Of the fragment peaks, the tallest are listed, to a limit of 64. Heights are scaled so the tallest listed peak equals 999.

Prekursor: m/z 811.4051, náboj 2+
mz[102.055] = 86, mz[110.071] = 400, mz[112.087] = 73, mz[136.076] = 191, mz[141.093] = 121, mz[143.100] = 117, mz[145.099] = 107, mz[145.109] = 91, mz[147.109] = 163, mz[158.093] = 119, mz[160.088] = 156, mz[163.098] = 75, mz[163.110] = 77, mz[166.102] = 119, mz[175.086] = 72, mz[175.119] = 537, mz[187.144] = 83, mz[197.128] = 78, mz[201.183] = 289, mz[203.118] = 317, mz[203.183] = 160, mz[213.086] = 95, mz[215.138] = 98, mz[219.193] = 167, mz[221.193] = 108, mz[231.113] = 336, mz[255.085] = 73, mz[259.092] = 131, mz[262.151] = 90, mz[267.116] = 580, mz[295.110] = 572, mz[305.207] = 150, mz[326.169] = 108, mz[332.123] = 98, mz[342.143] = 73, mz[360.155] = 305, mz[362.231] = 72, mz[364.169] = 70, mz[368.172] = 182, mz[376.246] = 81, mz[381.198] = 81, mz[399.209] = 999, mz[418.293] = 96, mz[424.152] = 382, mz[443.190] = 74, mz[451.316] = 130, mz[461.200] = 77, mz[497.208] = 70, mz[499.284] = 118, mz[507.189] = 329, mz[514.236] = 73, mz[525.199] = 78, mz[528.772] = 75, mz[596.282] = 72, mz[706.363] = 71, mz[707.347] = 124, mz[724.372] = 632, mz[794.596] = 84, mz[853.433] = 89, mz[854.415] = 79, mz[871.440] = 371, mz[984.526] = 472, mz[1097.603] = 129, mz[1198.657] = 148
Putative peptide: M(+15.99)FETILFPIDHSR (confidence 99%)
Monoisotopic mass: 1620.7970 Da
Matched intensity: 66%
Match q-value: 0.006
Protein: UspA domain-containing protein (MAE_43685, B3DFA2)
Position in protein: 1-13
Taxon: Microcystis aeruginosa
Fragment matches: 175.12 (y1), 262.15 (y2), 399.21 (y3), 514.24 (y4), 724.37 (y6), 871.44 (y7), 984.53 (y8), 1097.60 (y9), 1198.66 (y10), 295.11 (b2), 424.15 (b3), 525.20 (b4), 158.09 (y1-NH3), 381.20 (y3-H2O), 497.21 (y4-NH3), 706.36 (y6-H2O), 707.35 (y6-NH3), 853.43 (y7-H2O), 854.42 (y7-NH3), 231.11 (b2-CH4SO), 360.16 (b3-CH4SO), 461.20 (b4-CH4SO), 507.19 (b4-H2O), 267.12 (a2), 187.14 (internal TI-CO), 197.13 (internal TI-H2O), 215.14 (internal TI), 326.17 (internal PID), 102.06 (immonium E), 110.07 (immonium H), 112.09 (immonium R-NH3)

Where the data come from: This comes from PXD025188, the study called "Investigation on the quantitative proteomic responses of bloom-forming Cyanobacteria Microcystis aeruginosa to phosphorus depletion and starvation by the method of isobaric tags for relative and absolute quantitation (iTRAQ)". Taxon: Microcystis aeruginosa. Sample conditions: strain: FACHB-905; material: cells; medium: BG-11 with varied phosphorus; time: 7 days; mixed conditions: phosphorus 5.4 mg/L (2 replicates), 0.054 mg/L (3 replicates), 0 mg/L (3 replicates); fraction: SCX fraction 10. Protein cleavage by trypsin. The peptide ions were fragmented by HCD; the mass spectrometer was Q Exactive HF.